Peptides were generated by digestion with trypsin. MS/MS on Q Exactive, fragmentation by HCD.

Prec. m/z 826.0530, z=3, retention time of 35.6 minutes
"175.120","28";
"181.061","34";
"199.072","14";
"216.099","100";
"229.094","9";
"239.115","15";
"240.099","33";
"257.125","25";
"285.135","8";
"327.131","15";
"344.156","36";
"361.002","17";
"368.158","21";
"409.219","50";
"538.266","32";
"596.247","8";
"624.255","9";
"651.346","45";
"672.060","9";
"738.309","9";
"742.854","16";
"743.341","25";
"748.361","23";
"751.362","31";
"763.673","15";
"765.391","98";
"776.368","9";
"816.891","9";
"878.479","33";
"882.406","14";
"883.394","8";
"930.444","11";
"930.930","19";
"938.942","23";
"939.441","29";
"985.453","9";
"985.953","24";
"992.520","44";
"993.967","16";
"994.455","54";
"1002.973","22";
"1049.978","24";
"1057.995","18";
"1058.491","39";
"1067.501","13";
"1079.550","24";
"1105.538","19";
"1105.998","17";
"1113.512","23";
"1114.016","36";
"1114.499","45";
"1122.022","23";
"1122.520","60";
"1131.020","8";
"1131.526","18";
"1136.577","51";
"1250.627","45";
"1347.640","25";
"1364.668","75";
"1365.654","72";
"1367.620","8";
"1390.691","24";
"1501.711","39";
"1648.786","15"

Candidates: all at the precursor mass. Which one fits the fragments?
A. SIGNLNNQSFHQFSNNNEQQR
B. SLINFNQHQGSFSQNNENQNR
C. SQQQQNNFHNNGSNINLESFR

C: SQQQQNNFHNNGSNINLESFR. The b and y ion matches total 2 for A, 1 for B and 19 for C.

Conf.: 0.99
Annotated peaks: 175.120 (y1); 199.072 (b2-NH3); 216.099 (b2); 229.094 (int(NN)); 257.125 (int(QQ)); 285.135 (int(FH)); 327.131 (b3-NH3); 344.156 (b3); 409.219 (y3); 538.266 (y4); 651.346 (y5); 742.854 (y13-NH3^2); 748.361 (y6-NH3); 751.362 (y13^2); 765.391 (y6); 878.479 (y7); 938.942 (y16^2); 939.441 (y16^2 iso1); 992.520 (y8); 993.967 (y17-H2O^2); 994.455 (y17-NH3^2); 1002.973 (y17^2); 1057.995 (y18-H2O^2); 1058.491 (y18-NH3^2); 1079.550 (y9); 1122.022 (y19-H2O^2); 1122.520 (y19-NH3^2); 1131.020 (y19^2); 1131.526 (y19^2 iso1); 1136.577 (y10); 1250.627 (y11); 1347.640 (y12-NH3); 1364.668 (y12); 1501.711 (y13); 1648.786 (y14)